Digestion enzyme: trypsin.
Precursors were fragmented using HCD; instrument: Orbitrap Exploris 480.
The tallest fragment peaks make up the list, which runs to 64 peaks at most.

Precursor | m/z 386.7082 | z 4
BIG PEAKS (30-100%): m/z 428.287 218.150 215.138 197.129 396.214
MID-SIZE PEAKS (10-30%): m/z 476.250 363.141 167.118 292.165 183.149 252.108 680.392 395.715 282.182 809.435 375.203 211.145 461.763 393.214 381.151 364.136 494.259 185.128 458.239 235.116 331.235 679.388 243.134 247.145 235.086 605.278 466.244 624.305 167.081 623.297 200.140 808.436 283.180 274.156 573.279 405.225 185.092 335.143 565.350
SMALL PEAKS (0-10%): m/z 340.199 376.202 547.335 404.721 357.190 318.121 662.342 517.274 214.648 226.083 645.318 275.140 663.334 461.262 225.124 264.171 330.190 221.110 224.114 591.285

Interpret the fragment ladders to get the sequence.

Precursor m/z = 386.7082, charge = 4+, neutral mass = 1542.804 Da.

y series, reading in from the C-terminus, initial value water plus a proton (19.018):
y2 218.150: +199.132 = perhaps A + K (order unknown)
y3 331.235: +113.085 = L/I
y4 428.287: +97.052 = P
y5 565.350: +137.063 = H
y6 679.388: +114.038 = N
y7 808.436: +129.048 = E
Delta mass, final y ion to intact peptide (MH+): 735.37 = residues left unassigned

b series (read from the N-terminus; start 1.007, a proton):
b2 292.165: +291.158 = perhaps K + Y (order unknown)
b3 393.214: +101.049 = T
b4 494.259: +101.045 = T
b5 623.297: +129.038 = E

Joining the ladders at b 623.297 and y 808.436: 113.09 = L/I

Result: <gap 291.158>TTELENHPL<gap 199.132>, incomplete where a mass is shown. I and L are not distinguished.

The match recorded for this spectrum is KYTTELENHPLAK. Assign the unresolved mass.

291.158 = KY (calculated 291.158)
199.132 = AK (calculated 199.132)
The peptide's calculated mass is 1542.804 Da.

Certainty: confident, 99%
Peak labels: y2 (218.150), y3 (331.235), y4 (428.287), y4^2+ (214.648), y5 (565.350), y5^2+ (283.180), y6 (679.388), y6^2+ (340.199), y7 (808.436), y7^2+ (404.721), y8^2+ (461.262), b2 (292.165), b3 (393.214), b4 (494.259), b5 (623.297), y2-H2O (200.140), y7-H2O^2+ (395.715), y9-NH3^2+ (517.274), b2-H2O (274.156), b2-NH3 (275.140), b3-H2O (375.203), b4-H2O (476.250), a2 (264.171), int(PL-CO) (183.149), int(LA) (185.128), int(PL) (211.145), int(EL-CO) (215.138), int(NH-CO) (224.114), int(EL-H2O) (225.124), int(EL) (243.134), int(NH) (252.108), int(PLA) (282.182), int(ENH-H2O) (363.141), int(ENH) (381.151)